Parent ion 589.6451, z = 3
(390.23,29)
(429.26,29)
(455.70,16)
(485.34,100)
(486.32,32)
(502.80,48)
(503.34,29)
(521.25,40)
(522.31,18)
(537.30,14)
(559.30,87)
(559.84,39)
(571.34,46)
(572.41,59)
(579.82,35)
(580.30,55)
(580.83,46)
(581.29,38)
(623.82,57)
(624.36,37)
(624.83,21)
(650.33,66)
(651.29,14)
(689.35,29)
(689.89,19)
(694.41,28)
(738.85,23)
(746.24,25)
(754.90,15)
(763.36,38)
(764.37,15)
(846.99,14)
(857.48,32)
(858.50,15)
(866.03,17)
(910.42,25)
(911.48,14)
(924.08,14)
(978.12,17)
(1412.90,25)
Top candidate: K[iTRAQ8plex]NFYFLEMNTR (very likely)
PTMs: an iTRAQ 8-plex tag on K1; Molecular formula: C74[13C]7H123N20[15N]O21S; Calculated mass: 1765.9128 Da; Precursor mass error: +0.4 ppm; Explained intensity: 48%; Backbone bonds with an ion: 7 of 10; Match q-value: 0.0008; From protein: Propionyl-CoA carboxylase alpha chain, mitochondrial (PCCA, P05165); Organism: Homo sapiens; Measured neutral mass: 1765.913 Da; Order not fixed by the main ion series: K1-F3, T10-R11
Peak assignments: b6 2+ at 559.30, y5 at 650.33, b7 2+ at 623.82, b5 2+ at 502.80, y4 at 521.25, y6 at 763.36, b4 at 857.48, b4 2+ at 429.26, b8 2+ at 689.35, y3 at 390.23, b3 at 694.41, y7 at 910.42, b9 2+ at 746.24, y4 isotope at 522.31, y7 2+ at 455.70, b4 isotope at 858.50, y6 isotope at 764.37, y7 isotope at 911.48, y5 isotope at 651.29, y8 2+ at 537.30

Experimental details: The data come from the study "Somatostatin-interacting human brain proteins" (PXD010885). The sample analysed here came from Homo sapiens. Experimental condition: material: brain frontal lobe extract; clinical group: non-dementia postmortem; extract: streptavidin affinity capture eluate with biotinylated somatostatin peptide baits; mixed baits: SST28, SST14, SST14Δ7–10 control. Proteolysis was carried out with trypsin. Measured on Orbitrap Fusion ETD (CID). Fragment masses are of low resolution, good to about 0.5 m/z.